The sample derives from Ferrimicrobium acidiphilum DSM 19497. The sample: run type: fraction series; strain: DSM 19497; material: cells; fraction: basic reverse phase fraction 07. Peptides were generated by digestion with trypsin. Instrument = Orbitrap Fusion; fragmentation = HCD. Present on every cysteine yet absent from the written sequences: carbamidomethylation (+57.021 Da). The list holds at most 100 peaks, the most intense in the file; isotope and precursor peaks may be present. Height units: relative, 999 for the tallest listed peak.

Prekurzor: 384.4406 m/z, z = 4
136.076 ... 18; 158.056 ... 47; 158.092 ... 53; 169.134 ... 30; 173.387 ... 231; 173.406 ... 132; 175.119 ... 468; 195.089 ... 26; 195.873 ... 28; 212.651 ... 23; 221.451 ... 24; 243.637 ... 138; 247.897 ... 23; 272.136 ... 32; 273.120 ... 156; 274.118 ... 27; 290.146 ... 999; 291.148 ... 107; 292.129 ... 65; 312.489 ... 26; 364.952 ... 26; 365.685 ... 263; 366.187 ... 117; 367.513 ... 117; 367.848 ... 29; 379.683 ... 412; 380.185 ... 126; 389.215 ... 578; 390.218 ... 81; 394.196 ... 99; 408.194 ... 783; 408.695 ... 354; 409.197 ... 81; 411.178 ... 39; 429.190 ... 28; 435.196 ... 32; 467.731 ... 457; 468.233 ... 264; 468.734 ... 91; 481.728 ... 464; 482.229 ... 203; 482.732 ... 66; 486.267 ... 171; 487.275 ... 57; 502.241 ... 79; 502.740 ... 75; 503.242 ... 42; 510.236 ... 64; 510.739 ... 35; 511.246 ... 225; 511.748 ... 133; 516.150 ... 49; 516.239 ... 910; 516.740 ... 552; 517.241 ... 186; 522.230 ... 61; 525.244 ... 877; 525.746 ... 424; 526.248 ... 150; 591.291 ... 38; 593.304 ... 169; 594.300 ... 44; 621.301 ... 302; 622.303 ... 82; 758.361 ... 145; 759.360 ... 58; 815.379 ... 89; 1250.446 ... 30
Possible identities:
- YRDSVHGFSPVDR: secure
Modifications: none | Precursor mass error: +0.6 ppm | Matched intensity: 77% | Protein: (S)-mandelate dehydrogenase (mdlB1, A0A0D8FUZ0) | Protein's organism: Ferrimicrobium acidiphilum | Neutral mass: 1533.733 Da | Order taken from the database: Y1-D3
Explained peaks: 136.076 is immonium Y, 158.092 is y1-NH3, 175.119 is y1, 195.089 is internal HG, 243.637 is y4^2, 272.136 is y2-H2O, 273.120 is y2-NH3, 274.118 is internal GFS-H2O, 290.146 is y2, 291.148 is y2 isotope, 292.129 is internal GFS, 379.683 is b6^2, 380.185 is b6^2 isotope, 389.215 is y3, 390.218 is y3 isotope, 408.194 is b7^2, 408.695 is b7^2 isotope, 409.197 is b7^2 2nd isotope, 429.190 is internal HGFS, 435.196 is b3, 481.728 is b8^2, 482.229 is b8^2 isotope, 482.732 is b8^2 2nd isotope, 486.267 is y4, 487.275 is y4 isotope, 516.239 is b9-H2O^2, 516.740 is b9-H2O^2 isotope, 517.241 is b9-H2O^2 2nd isotope, 522.230 is b4, 525.244 is b9^2, 525.746 is b9^2 isotope, 526.248 is b9^2 2nd isotope, 593.304 is a5, 621.301 is b5, 622.303 is b5 isotope, 758.361 is b6, 759.360 is b6 isotope, 815.379 is b7